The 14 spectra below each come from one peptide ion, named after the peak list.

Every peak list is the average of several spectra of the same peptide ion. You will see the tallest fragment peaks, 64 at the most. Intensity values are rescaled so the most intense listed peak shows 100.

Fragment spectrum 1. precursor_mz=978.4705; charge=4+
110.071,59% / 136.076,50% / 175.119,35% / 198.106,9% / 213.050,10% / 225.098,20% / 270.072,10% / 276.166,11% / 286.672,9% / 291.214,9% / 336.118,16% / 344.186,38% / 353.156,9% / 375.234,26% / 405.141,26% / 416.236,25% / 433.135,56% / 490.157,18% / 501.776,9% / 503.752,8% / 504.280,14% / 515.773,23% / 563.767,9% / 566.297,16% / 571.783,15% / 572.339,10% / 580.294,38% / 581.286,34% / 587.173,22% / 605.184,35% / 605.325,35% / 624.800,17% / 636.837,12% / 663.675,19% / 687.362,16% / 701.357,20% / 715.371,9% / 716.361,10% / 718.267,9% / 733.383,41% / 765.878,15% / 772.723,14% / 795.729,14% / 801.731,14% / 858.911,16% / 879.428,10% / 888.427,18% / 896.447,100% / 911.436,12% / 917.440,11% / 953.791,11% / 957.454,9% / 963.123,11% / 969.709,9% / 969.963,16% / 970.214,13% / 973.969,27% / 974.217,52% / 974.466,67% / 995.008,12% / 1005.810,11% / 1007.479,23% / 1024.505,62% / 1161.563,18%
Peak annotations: 110.07 -> imm. H | 136.08 -> imm. Y | 175.12 -> y_1 | 225.10 -> internal SH | 276.17 -> y_2 | 286.67 -> b_3^2 | 344.19 -> b_4^2 | 353.16 -> internal SHQ | 375.23 -> y_3 | 416.24 -> b_2 | 503.75 -> y_8-18^2 | 504.28 -> y_4 | 515.77 -> b_7^2 | 571.78 -> b_8-17^2 | 572.34 -> b_3 | 580.29 -> b_8^2 | 581.29 -> y_9^2 | 605.33 -> y_5 | 624.80 -> y_10^2 | 636.84 -> b_9^2 | 663.68 -> b_14^3 | 687.36 -> b_4 | 701.36 -> b_10^2 | 715.37 -> y_6-18 | 716.36 -> y_6-17 | 733.38 -> y_6 | 765.88 -> b_11^2 | 772.72 -> b_17^3 | 801.73 -> b_18^3 | 858.91 -> b_13^2 | 888.43 -> b_20^3 | 896.45 -> y_7 | 917.44 -> b_21^3 | 963.12 -> b_22^3 | 973.97 -> precursor-18^4 | 974.22 -> precursor-17^4 | 974.47 -> precursor-17^4 13C | 995.01 -> b_14^2 | 1005.81 -> b_23^3 | 1007.48 -> y_8-17 | 1024.51 -> y_8 | 1161.56 -> y_9
Interpretation: (+144.10)-RDRDTLEEIEEGEK(+144.10)PTESMESHQYQTEVTR, 0.99

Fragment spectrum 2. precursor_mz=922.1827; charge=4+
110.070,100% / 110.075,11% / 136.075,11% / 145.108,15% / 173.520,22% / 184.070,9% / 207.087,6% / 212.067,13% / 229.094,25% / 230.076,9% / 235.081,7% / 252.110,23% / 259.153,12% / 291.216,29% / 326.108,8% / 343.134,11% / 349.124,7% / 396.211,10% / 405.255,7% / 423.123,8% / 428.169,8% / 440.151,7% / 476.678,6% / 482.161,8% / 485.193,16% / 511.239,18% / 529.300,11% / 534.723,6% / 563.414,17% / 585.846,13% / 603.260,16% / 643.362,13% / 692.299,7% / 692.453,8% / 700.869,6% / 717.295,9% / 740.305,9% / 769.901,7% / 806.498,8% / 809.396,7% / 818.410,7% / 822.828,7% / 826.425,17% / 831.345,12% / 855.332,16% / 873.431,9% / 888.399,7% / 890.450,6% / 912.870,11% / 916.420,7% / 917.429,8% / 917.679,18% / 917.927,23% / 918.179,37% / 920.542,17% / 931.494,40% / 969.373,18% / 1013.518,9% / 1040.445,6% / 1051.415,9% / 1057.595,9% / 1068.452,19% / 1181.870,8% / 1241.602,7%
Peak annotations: 110.07 -> imm. H | 136.08 -> imm. Y | 145.11 -> whole tag | 229.09 -> internal NN | 230.08 -> internal DN | 252.11 -> internal HN | 259.15 -> b_1 | 291.22 -> y_1 | 343.13 -> internal NNN | 396.21 -> b_2 | 428.17 -> b_6^2 | 476.68 -> b_7-17^2 | 482.16 -> internal HDND | 485.19 -> b_7^2 | 511.24 -> b_3 | 529.30 -> y_6^2 | 534.72 -> b_8^2 | 563.41 -> y_2 | 585.85 -> y_7^2 | 603.26 -> b_9^2 | 643.36 -> y_8^2 | 692.30 -> internal PINHDD | 692.45 -> y_3 | 700.87 -> y_9^2 | 717.30 -> b_11^2 | 740.31 -> b_5 | 806.50 -> y_4 | 822.83 -> b_13-17^2 | 826.43 -> y_11^2 | 831.35 -> b_13^2 | 855.33 -> b_6 | 873.43 -> y_19^3 | 912.87 -> b_14^2 | 917.68 -> precursor-18^4 | 917.93 -> precursor-17^4 | 918.18 -> precursor-17^4 13C | 920.54 -> y_5 | 931.49 -> y_13^2 | 969.37 -> b_7 | 1040.45 -> a_8 | 1051.42 -> b_8-17 | 1057.60 -> y_6 | 1068.45 -> b_8
Interpretation: (+144.10)-NHDNDDNVHNNNNYPINHDDLHNNEK(+144.10)K(+144.10), 0.99

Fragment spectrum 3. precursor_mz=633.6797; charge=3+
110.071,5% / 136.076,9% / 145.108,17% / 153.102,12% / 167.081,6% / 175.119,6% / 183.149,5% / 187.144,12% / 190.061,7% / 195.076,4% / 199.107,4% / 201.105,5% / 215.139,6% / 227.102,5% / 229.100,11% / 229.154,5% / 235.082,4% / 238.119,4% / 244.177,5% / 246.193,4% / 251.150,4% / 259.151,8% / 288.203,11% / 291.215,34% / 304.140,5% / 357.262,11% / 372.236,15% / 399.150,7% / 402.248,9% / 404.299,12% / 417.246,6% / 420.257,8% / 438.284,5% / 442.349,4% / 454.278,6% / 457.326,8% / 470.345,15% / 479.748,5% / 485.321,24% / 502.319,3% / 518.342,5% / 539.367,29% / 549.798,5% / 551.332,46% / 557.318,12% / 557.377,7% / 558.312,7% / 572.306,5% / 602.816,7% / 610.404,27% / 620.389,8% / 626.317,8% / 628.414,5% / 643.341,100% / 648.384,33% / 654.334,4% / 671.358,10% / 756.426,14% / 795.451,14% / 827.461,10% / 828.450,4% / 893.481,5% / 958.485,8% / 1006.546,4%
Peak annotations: 110.07 -> imm. H | 136.08 -> imm. Y | 145.11 -> whole tag | 175.12 -> y_1 | 259.15 -> b_1 | 288.20 -> y_2 | 372.24 -> b_2 | 417.25 -> y_3 | 457.33 -> a_3 | 485.32 -> b_3 | 572.31 -> b_8^2 | 620.39 -> a_4 | 643.34 -> y_5 | 648.38 -> b_4 | 756.43 -> y_6 | 795.45 -> b_5 | 893.48 -> y_7 | 1006.55 -> b_7
Interpretation: (+144.10)-NILYFPNHLPEELR, 0.99

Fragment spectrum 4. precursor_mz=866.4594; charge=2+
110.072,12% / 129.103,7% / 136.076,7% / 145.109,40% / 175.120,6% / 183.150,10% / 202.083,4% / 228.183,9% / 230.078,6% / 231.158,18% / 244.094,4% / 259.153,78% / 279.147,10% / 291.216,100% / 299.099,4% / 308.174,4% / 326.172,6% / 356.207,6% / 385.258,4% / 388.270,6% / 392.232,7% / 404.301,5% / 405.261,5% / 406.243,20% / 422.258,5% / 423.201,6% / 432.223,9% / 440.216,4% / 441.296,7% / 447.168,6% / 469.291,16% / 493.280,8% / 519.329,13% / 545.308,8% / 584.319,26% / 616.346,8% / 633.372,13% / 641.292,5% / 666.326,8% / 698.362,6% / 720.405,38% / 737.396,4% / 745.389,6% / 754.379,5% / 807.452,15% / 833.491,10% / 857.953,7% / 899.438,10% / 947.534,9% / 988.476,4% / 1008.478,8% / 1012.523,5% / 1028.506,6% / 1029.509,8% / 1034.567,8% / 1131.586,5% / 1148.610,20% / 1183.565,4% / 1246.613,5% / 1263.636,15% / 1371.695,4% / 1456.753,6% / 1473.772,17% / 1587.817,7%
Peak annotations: 145.11 -> whole tag | 202.08 -> internal NS | 230.08 -> internal DN | 231.16 -> a_1 | 259.15 -> b_1 | 291.22 -> y_1 | 326.17 -> internal PID | 356.21 -> b_2 | 406.24 -> y_2 | 440.22 -> internal PIDN | 441.30 -> a_3 | 469.29 -> b_3 | 519.33 -> y_3 | 584.32 -> b_4 | 616.35 -> y_4-17 | 633.37 -> y_4 | 641.29 -> internal PIDNSN | 698.36 -> b_5 | 720.41 -> y_5 | 737.40 -> y_12^2 | 833.49 -> y_6 | 857.95 -> precursor-17^2 | 899.44 -> b_7 | 947.53 -> y_7 | 1012.52 -> b_8 | 1034.57 -> y_8 | 1131.59 -> y_9-17 | 1148.61 -> y_9 | 1246.61 -> y_10-17 | 1263.64 -> y_10 | 1456.75 -> y_12-17 | 1473.77 -> y_12
Interpretation: (+144.10)-NPIDNSNISNLDK(+144.10), 0.99

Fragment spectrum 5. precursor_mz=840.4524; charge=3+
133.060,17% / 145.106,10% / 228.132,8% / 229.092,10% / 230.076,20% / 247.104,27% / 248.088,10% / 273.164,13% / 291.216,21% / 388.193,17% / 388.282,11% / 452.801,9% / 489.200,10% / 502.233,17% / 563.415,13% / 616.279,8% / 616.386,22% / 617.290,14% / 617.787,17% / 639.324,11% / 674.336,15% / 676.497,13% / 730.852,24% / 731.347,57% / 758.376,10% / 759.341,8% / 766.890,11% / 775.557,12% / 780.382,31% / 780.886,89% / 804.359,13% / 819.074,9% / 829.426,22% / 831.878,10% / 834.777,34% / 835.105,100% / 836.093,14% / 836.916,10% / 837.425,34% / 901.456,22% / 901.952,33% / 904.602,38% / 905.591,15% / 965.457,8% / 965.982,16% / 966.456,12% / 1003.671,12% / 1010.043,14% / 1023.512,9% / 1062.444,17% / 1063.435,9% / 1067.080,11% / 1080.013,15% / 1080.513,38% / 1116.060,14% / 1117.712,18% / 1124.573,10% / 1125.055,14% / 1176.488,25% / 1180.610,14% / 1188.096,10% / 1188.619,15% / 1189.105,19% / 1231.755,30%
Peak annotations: 145.11 -> whole tag | 273.16 -> b_1 | 291.22 -> y_1 | 388.28 -> y_4^2 | 452.80 -> y_5^2 | 563.42 -> y_2 | 616.39 -> y_8^2 | 676.50 -> y_3 | 775.56 -> y_4 | 834.78 -> precursor-17^3 | 835.11 -> precursor-17^3 13C | 904.60 -> y_5 | 905.59 -> y_5 13C | 1003.67 -> y_6 | 1010.04 -> y_15^2 | 1067.08 -> y_16^2 | 1117.71 -> y_7 | 1231.76 -> y_8
Interpretation: (+144.10)-QNNNSTEENINNVEVLK(+144.10)K(+144.10), 0.99

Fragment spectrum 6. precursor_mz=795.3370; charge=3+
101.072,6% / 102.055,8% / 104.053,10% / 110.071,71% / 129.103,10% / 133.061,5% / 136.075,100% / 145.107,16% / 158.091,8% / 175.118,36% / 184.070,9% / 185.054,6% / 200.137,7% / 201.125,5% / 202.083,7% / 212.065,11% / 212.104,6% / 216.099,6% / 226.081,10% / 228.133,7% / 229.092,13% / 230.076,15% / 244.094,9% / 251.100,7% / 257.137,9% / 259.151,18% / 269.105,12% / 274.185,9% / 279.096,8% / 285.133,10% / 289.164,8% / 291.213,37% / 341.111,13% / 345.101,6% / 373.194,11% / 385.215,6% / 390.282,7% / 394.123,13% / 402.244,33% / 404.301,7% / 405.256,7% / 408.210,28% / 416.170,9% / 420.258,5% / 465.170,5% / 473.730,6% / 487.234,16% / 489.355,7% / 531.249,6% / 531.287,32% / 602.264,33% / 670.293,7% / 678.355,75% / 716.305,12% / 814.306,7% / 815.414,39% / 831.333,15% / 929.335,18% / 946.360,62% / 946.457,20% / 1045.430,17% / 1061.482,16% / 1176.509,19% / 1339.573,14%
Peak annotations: 101.07 -> imm. Q | 102.06 -> imm. E | 104.05 -> imm. M | 110.07 -> imm. H | 136.08 -> imm. Y | 145.11 -> whole tag | 158.09 -> y_1-17 | 175.12 -> y_1 | 200.14 -> internal QV-28 | 202.08 -> internal ND-28 | 228.13 -> internal QV | 229.09 -> internal NN | 230.08 -> internal ND | 251.10 -> internal YD-28 | 257.14 -> internal HF-28 | 259.15 -> b_1 | 269.11 -> internal MH | 274.19 -> y_2 | 279.10 -> internal YD | 285.13 -> internal HF | 345.10 -> internal DND | 373.19 -> b_2 | 385.22 -> y_3-17 | 394.12 -> internal YDD | 402.24 -> y_3 | 408.21 -> y_6^2 | 416.17 -> internal MHF | 473.73 -> y_7^2 | 487.23 -> b_3 | 531.25 -> y_8^2 | 531.29 -> y_4 | 602.26 -> b_4 | 670.29 -> y_10^2 | 678.36 -> y_5 | 716.31 -> b_5 | 814.31 -> b_6-17 | 815.41 -> y_6 | 831.33 -> b_6 | 929.34 -> b_7-17 | 946.36 -> b_7 | 946.46 -> y_7 | 1045.43 -> b_8 | 1061.48 -> y_8 | 1176.51 -> y_9 | 1339.57 -> y_10
Interpretation: (+144.10)-NNNDNDDVYDDMHFEQVR, 0.99

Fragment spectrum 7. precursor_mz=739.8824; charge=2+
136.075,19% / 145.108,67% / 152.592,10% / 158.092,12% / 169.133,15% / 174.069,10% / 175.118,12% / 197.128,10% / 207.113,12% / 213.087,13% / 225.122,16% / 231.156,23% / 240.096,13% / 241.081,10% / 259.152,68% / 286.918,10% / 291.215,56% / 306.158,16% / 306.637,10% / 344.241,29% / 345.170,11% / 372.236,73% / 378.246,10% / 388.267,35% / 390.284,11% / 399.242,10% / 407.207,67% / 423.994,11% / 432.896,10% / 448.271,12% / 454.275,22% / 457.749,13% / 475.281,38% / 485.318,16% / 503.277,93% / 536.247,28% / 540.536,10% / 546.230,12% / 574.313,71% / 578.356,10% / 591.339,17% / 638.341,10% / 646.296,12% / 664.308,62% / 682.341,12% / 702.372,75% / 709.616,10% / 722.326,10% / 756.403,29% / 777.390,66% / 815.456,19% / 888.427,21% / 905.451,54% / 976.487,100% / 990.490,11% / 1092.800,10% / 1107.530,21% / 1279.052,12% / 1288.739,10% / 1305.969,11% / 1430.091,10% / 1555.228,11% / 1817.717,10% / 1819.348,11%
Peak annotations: 145.11 -> whole tag | 158.09 -> y_1-17 | 175.12 -> y_1 | 231.16 -> a_1 | 259.15 -> b_1 | 306.16 -> y_2 | 344.24 -> a_2 | 372.24 -> b_2 | 407.21 -> y_3 | 475.28 -> a_3 | 503.28 -> b_3 | 536.25 -> y_4 | 574.31 -> b_4 | 646.30 -> y_5-18 | 664.31 -> y_5 | 702.37 -> b_5 | 777.39 -> y_6 | 815.46 -> b_6 | 888.43 -> y_7-17 | 905.45 -> y_7 | 976.49 -> y_8 | 1107.53 -> y_9
Interpretation: (+144.10)-NLMAQLQETMR, 0.99

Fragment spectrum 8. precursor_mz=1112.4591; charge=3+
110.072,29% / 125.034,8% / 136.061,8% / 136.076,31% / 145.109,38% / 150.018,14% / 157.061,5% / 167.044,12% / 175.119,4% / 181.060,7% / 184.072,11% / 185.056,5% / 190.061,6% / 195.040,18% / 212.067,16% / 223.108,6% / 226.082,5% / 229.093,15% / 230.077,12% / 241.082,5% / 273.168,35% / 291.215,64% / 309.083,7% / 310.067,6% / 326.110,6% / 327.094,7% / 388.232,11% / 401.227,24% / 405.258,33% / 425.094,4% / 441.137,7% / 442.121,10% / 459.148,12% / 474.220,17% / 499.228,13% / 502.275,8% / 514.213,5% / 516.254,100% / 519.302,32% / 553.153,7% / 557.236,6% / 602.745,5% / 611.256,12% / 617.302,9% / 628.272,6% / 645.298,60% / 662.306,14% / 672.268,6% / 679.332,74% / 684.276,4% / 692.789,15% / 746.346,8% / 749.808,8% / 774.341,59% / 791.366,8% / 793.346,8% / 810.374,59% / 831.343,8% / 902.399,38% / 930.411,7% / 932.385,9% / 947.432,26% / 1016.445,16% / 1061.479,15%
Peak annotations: 110.07 -> imm. H | 136.08 -> imm. Y | 145.11 -> whole tag | 229.09 -> internal NN | 230.08 -> internal ND | 273.17 -> b_1 | 291.22 -> y_1 | 388.23 -> y_2-17 | 401.23 -> b_2 | 405.26 -> y_2 | 459.15 -> internal NNDD | 474.22 -> y_6^2 | 499.23 -> b_3-17 | 502.28 -> y_3-17 | 516.25 -> b_3 | 519.30 -> y_3 | 602.75 -> y_8-17^2 | 611.26 -> y_8^2 | 617.30 -> a_4 | 628.27 -> b_4-17 | 645.30 -> b_4 | 662.31 -> y_4-17 | 679.33 -> y_4 | 684.28 -> y_9-17^2 | 692.79 -> y_9^2 | 746.35 -> a_5 | 749.81 -> y_10^2 | 774.34 -> b_5 | 793.35 -> y_5-17 | 810.37 -> y_5 | 831.34 -> y_11^2 | 902.40 -> b_6 | 930.41 -> y_6-17 | 947.43 -> y_6 | 1016.45 -> b_7 | 1061.48 -> y_7
Interpretation: (+144.10)-QQDEEQNNDDINSYNYC(+57.02)NHMC(+57.02)NNK(+144.10), 0.99

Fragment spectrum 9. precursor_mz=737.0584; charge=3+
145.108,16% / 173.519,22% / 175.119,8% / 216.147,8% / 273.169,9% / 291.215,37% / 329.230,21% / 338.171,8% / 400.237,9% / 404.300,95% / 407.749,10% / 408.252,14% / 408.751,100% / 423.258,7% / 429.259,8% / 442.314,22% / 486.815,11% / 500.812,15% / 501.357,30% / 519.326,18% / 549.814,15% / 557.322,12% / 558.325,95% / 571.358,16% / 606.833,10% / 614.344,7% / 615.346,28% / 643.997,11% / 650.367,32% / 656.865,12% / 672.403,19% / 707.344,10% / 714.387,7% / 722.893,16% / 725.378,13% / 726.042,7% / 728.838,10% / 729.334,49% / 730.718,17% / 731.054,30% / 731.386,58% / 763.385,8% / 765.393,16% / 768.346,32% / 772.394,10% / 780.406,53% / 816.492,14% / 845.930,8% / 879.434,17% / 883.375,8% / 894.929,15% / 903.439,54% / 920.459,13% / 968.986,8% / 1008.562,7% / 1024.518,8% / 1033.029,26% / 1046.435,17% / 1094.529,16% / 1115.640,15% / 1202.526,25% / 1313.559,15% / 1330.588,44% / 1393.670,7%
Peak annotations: 145.11 -> whole tag | 291.22 -> y_1 | 400.24 -> b_4-17^2 | 404.30 -> y_2 | 408.75 -> b_4^2 | 500.81 -> b_6^2 | 519.33 -> y_3 | 549.81 -> b_7-17^2 | 558.33 -> b_7^2 | 606.83 -> b_8-17^2 | 615.35 -> b_8^2 | 650.37 -> y_4 | 656.87 -> b_9-18^2 | 722.89 -> b_10^2 | 731.05 -> precursor-18^3 | 731.39 -> precursor-17^3 | 765.39 -> y_5 | 780.41 -> b_11^2 | 816.49 -> b_4 | 845.93 -> b_12^2 | 879.43 -> y_6 | 894.93 -> b_13-17^2 | 903.44 -> b_13^2 | 1094.53 -> y_8 | 1115.64 -> b_7 | 1393.67 -> y_11
Interpretation: (+144.10)-RK(+144.10)QDALDNTNDMDLK(+144.10), 0.99

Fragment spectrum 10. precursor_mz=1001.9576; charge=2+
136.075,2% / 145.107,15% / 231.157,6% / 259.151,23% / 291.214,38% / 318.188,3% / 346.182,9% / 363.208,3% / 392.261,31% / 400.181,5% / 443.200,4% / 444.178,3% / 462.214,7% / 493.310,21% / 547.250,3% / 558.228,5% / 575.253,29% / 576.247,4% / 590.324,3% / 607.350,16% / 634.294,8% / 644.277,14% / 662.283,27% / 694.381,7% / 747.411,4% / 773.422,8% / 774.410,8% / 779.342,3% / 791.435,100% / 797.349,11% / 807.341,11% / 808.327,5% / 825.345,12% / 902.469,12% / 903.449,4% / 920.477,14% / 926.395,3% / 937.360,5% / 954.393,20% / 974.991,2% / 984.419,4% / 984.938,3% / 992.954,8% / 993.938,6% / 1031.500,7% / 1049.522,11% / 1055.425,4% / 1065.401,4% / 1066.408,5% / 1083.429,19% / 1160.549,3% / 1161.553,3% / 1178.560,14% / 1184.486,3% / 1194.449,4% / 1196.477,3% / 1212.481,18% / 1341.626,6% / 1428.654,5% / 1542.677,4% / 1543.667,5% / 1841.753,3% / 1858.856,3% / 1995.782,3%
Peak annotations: 136.08 -> imm. Y | 145.11 -> whole tag | 231.16 -> a_1 | 259.15 -> b_1 | 291.21 -> y_1 | 318.19 -> a_2 | 346.18 -> b_2 | 392.26 -> y_2 | 400.18 -> internal PSNT | 443.20 -> b_3-18 | 444.18 -> b_3-17 | 493.31 -> y_3 | 547.25 -> a_4 | 558.23 -> b_4-17 | 575.25 -> b_4 | 576.25 -> b_4 13C | 590.32 -> y_4-17 | 607.35 -> y_4 | 634.29 -> a_5 | 644.28 -> b_5-18 | 662.28 -> b_5 | 694.38 -> y_5 | 773.42 -> y_6-18 | 774.41 -> y_6-17 | 791.44 -> y_6 | 797.35 -> a_6 | 807.34 -> b_6-18 | 808.33 -> b_6-17 | 825.35 -> b_6 | 902.47 -> y_7-18 | 903.45 -> y_7-17 | 920.48 -> y_7 | 926.40 -> a_7 | 937.36 -> b_7-17 | 954.39 -> b_7 | 992.95 -> precursor-18^2 | 1031.50 -> y_8-18 | 1049.52 -> y_8 | 1055.43 -> a_8 | 1066.41 -> b_8-17 | 1083.43 -> b_8 | 1160.55 -> y_9-18 | 1161.55 -> y_9-18 13C | 1178.56 -> y_9 | 1184.49 -> a_9 | 1212.48 -> b_9 | 1341.63 -> y_10 | 1428.65 -> y_11
Interpretation: (+144.10)-NSDNSYEEEPSNTTK(+144.10), 0.99

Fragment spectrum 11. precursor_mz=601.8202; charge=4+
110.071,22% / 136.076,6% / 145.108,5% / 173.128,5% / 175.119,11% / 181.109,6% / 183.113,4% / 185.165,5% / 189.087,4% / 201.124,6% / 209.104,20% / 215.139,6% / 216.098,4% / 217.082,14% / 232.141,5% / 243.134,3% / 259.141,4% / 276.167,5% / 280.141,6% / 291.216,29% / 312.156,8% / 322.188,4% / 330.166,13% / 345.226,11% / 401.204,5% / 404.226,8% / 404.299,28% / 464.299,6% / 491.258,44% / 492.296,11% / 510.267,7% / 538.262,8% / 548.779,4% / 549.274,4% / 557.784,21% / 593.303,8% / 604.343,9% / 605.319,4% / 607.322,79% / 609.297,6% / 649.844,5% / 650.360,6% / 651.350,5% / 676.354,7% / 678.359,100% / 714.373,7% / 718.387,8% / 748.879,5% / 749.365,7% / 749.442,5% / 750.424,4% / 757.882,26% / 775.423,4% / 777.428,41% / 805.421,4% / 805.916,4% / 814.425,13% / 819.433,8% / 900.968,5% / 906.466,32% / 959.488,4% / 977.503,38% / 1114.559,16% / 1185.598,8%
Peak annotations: 110.07 -> imm. H | 145.11 -> whole tag | 173.13 -> internal IS-28 | 175.12 -> y_1 | 181.11 -> internal AH-28 | 183.11 -> internal IS-18 | 189.09 -> internal ST | 201.12 -> internal IS | 209.10 -> internal AH | 215.14 -> internal EI-28 | 216.10 -> internal TN | 217.08 -> internal SE | 232.14 -> b_1 | 243.13 -> internal EI | 259.14 -> y_2-17 | 276.17 -> y_2 | 280.14 -> internal AHA | 312.16 -> internal ISE-18 | 322.19 -> internal IAH | 330.17 -> internal ISE | 345.23 -> b_2 | 401.20 -> internal SEIA | 404.23 -> y_3 | 464.30 -> a_3 | 491.26 -> y_4 | 492.30 -> b_3 | 548.78 -> y_10-18^2 | 549.27 -> y_10-17^2 | 557.78 -> y_10^2 | 593.30 -> y_11^2 | 604.34 -> y_5 | 607.32 -> b_4 | 649.84 -> y_12^2 | 650.36 -> a_5 | 678.36 -> b_5 | 718.39 -> y_6 | 748.88 -> y_14-18^2 | 749.37 -> y_14-17^2 | 749.44 -> a_6 | 757.88 -> y_14^2 | 777.43 -> b_6 | 805.42 -> y_15-18^2 | 805.92 -> y_15-17^2 | 814.43 -> y_15^2 | 819.43 -> y_7 | 900.97 -> b_16^2 | 906.47 -> y_8 | 959.49 -> y_9-18 | 977.50 -> y_9 | 1114.56 -> y_10 | 1185.60 -> y_11
Interpretation: (+144.10)-SLFDAVISEIAHASTNISQTR, 0.99

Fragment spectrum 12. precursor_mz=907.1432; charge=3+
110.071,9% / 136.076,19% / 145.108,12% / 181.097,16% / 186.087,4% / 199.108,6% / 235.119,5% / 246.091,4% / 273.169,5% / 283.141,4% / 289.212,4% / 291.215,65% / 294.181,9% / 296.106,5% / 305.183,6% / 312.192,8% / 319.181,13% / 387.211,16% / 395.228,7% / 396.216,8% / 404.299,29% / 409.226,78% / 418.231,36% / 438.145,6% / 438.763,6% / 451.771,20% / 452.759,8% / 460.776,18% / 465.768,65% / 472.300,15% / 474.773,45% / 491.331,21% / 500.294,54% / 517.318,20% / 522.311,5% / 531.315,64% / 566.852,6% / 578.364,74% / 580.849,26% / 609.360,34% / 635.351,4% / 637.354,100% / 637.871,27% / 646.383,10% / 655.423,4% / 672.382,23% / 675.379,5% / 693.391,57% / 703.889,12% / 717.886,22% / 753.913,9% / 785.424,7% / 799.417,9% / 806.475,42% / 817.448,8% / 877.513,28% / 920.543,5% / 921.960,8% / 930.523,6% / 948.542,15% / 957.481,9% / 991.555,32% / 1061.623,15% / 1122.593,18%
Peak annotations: 110.07 -> imm. H | 136.08 -> imm. Y | 145.11 -> whole tag | 181.10 -> internal PT-18 | 186.09 -> internal NA | 199.11 -> internal PT | 235.12 -> internal HP | 246.09 -> internal MN | 273.17 -> b_1 | 291.22 -> y_1 | 294.18 -> internal PTI-18 | 312.19 -> internal PTI | 319.18 -> b_4^2 | 387.21 -> b_2 | 395.23 -> y_6-17^2 | 404.30 -> y_2 | 409.23 -> b_6-18^2 | 418.23 -> b_6^2 | 438.15 -> internal NC(+57.02)Y | 465.77 -> b_7-18^2 | 472.30 -> a_3 | 474.77 -> b_7^2 | 491.33 -> y_3 | 500.29 -> b_3 | 522.31 -> b_8-18^2 | 531.32 -> b_8^2 | 578.36 -> y_4 | 580.85 -> b_9^2 | 609.36 -> a_4 | 637.35 -> b_4 | 637.87 -> b_10^2 | 675.38 -> y_5-18 | 693.39 -> y_5 | 717.89 -> b_11^2 | 799.42 -> b_12^2 | 806.48 -> y_6 | 817.45 -> b_6-18 | 877.51 -> y_7 | 920.54 -> a_7 | 921.96 -> b_14^2 | 930.52 -> b_7-18 | 948.54 -> b_7 | 957.48 -> b_15^2 | 991.56 -> y_8 | 1061.62 -> b_8 | 1122.59 -> y_9
Interpretation: (+144.10)-QNIHPTIIVNC(+57.02)YMNALDSSLK(+144.10), 0.99

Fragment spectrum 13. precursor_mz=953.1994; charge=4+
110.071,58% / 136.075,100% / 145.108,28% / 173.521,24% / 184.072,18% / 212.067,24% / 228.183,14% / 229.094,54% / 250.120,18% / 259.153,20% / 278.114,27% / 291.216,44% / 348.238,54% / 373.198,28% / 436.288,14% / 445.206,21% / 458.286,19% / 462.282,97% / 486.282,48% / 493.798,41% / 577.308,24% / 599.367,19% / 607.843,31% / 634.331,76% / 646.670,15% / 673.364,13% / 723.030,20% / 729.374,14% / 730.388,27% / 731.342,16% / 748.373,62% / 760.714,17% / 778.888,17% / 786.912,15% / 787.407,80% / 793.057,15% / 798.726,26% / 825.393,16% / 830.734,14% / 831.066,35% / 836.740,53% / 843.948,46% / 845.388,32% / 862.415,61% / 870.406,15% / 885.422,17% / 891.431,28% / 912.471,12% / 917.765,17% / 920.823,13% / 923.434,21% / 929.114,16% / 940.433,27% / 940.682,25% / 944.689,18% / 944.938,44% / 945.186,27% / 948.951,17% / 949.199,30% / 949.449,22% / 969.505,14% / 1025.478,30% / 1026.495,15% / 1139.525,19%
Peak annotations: 110.07 -> imm. H | 136.08 -> imm. Y | 145.11 -> whole tag | 229.09 -> internal NN | 250.12 -> internal NY-28 | 259.15 -> b_1 | 278.11 -> internal NY | 291.22 -> y_1 | 348.24 -> y_2 | 373.20 -> b_2 | 436.29 -> b_5^2 | 458.29 -> a_3 | 462.28 -> y_3 | 486.28 -> b_3 | 493.80 -> b_6^2 | 577.31 -> y_4 | 599.37 -> b_4 | 607.84 -> b_8^2 | 634.33 -> y_5 | 646.67 -> b_14^3 | 673.36 -> b_9^2 | 730.39 -> b_10^2 | 731.34 -> y_6-17 | 748.37 -> y_6 | 760.71 -> b_17^3 | 778.89 -> b_11-17^2 | 787.41 -> b_11^2 | 798.73 -> b_18^3 | 836.74 -> b_19^3 | 843.95 -> b_12^2 | 845.39 -> y_7-17 | 862.42 -> y_7 | 912.47 -> b_13^2 | 929.11 -> b_21^3 | 948.95 -> precursor-17^4 | 949.20 -> precursor-17^4 13C | 949.45 -> precursor-17^4 13C2 | 969.51 -> b_14^2 | 1025.48 -> y_8 | 1026.50 -> y_8 13C | 1139.53 -> y_9
Interpretation: (+144.10)-NNIIK(+144.10)DNNMNNIHNNNNNNYNYNNGDNGK(+144.10), 0.99

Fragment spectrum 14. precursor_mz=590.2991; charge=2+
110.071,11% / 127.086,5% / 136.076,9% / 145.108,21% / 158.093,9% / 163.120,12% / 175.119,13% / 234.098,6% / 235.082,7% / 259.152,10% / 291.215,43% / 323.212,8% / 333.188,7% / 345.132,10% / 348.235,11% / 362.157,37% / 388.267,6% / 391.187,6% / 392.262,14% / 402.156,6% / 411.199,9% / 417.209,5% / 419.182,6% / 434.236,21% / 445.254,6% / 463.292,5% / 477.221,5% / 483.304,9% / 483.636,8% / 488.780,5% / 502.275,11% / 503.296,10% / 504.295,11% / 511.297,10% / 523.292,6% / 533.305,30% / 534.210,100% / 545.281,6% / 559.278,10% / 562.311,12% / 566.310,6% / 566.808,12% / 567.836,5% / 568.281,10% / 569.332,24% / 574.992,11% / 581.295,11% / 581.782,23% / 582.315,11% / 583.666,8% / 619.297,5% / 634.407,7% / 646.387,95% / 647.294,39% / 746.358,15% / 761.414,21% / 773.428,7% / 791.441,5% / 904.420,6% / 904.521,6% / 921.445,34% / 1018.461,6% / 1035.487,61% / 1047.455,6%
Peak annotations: 145.11 -> whole tag | 158.09 -> y_1-17 | 175.12 -> y_1 | 259.15 -> b_1 | 333.19 -> y_3 | 391.19 -> a_2 | 402.16 -> b_2-17 | 417.21 -> y_4-17 | 419.18 -> b_2 | 434.24 -> y_4 | 533.31 -> y_5 | 534.21 -> b_3 | 581.30 -> precursor-18^2 | 581.78 -> precursor-17^2 | 619.30 -> a_4 | 646.39 -> y_6 | 647.29 -> b_4 | 746.36 -> b_5 | 761.41 -> y_7 | 921.45 -> y_8
Interpretation: (+144.10)-NC(+57.02)DIVTGTR, 0.99

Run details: The sample analysed here came from Plasmodium falciparum. The method of fragmentation was HCD.